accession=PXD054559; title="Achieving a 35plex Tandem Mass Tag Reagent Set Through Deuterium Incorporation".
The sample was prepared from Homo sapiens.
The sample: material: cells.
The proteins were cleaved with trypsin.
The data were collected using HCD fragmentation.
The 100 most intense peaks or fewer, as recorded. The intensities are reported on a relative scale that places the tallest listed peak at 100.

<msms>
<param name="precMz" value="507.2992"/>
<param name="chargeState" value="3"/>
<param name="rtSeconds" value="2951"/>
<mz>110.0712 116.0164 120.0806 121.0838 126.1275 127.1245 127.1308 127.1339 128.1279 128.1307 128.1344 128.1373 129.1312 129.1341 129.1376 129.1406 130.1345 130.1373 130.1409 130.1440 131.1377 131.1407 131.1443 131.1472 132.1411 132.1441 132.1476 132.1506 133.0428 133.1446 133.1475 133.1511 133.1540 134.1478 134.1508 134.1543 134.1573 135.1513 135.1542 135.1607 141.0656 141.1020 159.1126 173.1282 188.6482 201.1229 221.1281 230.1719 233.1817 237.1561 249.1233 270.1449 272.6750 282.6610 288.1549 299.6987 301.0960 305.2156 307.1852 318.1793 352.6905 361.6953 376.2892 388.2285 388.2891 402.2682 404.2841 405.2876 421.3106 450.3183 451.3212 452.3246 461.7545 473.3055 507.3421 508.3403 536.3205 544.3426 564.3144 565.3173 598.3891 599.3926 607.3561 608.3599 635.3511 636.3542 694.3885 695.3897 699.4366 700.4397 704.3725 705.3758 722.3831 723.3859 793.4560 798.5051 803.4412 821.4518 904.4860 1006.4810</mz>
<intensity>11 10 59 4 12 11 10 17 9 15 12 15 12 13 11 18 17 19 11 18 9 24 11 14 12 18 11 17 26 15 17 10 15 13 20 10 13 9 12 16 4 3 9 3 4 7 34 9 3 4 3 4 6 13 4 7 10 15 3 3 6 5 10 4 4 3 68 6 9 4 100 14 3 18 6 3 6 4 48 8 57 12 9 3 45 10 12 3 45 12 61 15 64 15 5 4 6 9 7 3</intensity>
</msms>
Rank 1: (+304.21)-VC(+57.02)ASVTFK(+304.21)
Certainty: 99%
Next best: none found
Precursor error: +2.1 ppm
Share of listed intensity explained: 89%
Cleavages seen: 7 of 7
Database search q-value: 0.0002
Protein: Exportin-2 (CSE1L, P55060)
Species: Homo sapiens
Peak assignments: 451.32 = y(1) | 404.28 = b(1) | 722.38 = b(4) | 704.37 = b(4)-18 | 120.08 = imm(F) | 598.39 = y(2) | 564.31 = b(2) | 635.35 = b(3) | 699.44 = y(3) | 221.13 = TF-28 internal | 133.04 = imm(C(cam)) | 131.14 = tag reporter | 134.15 = tag reporter | 130.14 = tag reporter | 132.14 = tag reporter | 129.14 = tag reporter | 130.14 = tag reporter | 130.13 = tag reporter | 133.15 = tag reporter | 132.15 = tag reporter | 127.13 = tag reporter | 135.16 = tag reporter | 128.13 = tag reporter | 705.38 = b(4)-18 iso1 | 305.22 = whole tag | 723.39 = b(4) iso1 | 128.14 = tag reporter | 133.14 = tag reporter | 133.15 = tag reporter | 131.15 = tag reporter | 452.32 = y(1) iso1 | 134.16 = tag reporter | 129.13 = tag reporter | 134.15 = tag reporter | 700.44 = y(3) iso1 | 132.14 = tag reporter | 599.39 = y(2) iso1 | 135.15 = tag reporter | 129.13 = tag reporter | 126.13 = tag reporter | 128.13 = tag reporter | 694.39 = a(4) | 130.14 = tag reporter | 131.14 = tag reporter | 129.14 = tag reporter | 127.12 = tag reporter | 132.15 = tag reporter | 133.15 = tag reporter | 376.29 = a(1) | 127.13 = tag reporter | 134.15 = tag reporter | 636.35 = b(3) iso1 | 131.14 = tag reporter | 128.13 = tag reporter | 607.36 = a(3) | 135.15 = tag reporter | 821.45 = b(5) | 565.32 = b(2) iso1 | 299.70 = y(2)^2 | 201.12 = VT internal | 904.49 = b(6)-18 | 405.29 = b(1) iso1 | 536.32 = a(2) | 803.44 = b(5)-18 | 793.46 = a(5) | 270.14 = SVT-18 internal | 288.15 = SVT internal | 798.51 = y(4) | 121.08 = imm(F) iso1 | 173.13 = VT-28 internal | 608.36 = a(3) iso1 | 249.12 = TF internal | 695.39 = a(4) iso1